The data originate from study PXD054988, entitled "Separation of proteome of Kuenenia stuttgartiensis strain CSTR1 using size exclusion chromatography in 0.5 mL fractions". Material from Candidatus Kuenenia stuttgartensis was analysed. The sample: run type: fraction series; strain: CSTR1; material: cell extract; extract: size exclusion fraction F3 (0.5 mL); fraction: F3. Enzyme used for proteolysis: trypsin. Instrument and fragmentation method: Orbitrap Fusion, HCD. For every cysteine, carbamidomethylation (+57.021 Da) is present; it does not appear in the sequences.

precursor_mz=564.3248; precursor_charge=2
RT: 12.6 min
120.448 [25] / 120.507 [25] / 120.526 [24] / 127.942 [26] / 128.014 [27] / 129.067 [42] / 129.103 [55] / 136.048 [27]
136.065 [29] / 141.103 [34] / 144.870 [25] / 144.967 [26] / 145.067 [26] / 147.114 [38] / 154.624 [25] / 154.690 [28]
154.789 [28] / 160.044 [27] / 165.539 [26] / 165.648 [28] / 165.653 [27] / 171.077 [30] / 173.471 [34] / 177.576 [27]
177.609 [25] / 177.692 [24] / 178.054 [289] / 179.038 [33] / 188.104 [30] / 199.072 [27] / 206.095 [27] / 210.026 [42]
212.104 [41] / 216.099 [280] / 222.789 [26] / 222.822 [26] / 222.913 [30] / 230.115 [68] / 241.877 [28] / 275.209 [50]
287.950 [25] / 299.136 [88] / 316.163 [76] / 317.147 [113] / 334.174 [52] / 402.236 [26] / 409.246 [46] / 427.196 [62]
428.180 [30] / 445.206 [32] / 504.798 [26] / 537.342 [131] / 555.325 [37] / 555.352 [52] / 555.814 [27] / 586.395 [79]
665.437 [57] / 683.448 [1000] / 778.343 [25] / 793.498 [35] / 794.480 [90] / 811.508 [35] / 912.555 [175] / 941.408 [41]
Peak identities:
147.11	y1 +K
275.21	y2 +K
586.40	y5 +PTI
683.45	y6 +P
811.51	y7 +Q
912.56	y8 +T
216.10	b2 +TN
317.15	b3 +T
445.21	b4 +Q
129.10	y1-H2O
665.44	y6-H2O
793.50	y7-H2O
794.48	y7-NH3
504.80	y9-H2O++
199.07	b2-NH3
299.14	b3-H2O
427.20	b4-H2O
428.18	b4-NH3
188.10	a2
555.33	p-H2O++
555.81	p-NH3++
212.10	int(TQ-H2O)
230.12	int(TQ)
409.25	int(PPTI)
537.34	int(PPTIK)
Top candidate: TNTQPPTIKK 99%
Elemental formula: C49H86N14O16
Calculated mass: 1126.6346 Da
Share of listed intensity explained: 64%
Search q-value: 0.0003
Observed mass: 1126.635 Da
Order not fixed by the main ion series: T1-N2, P6-I8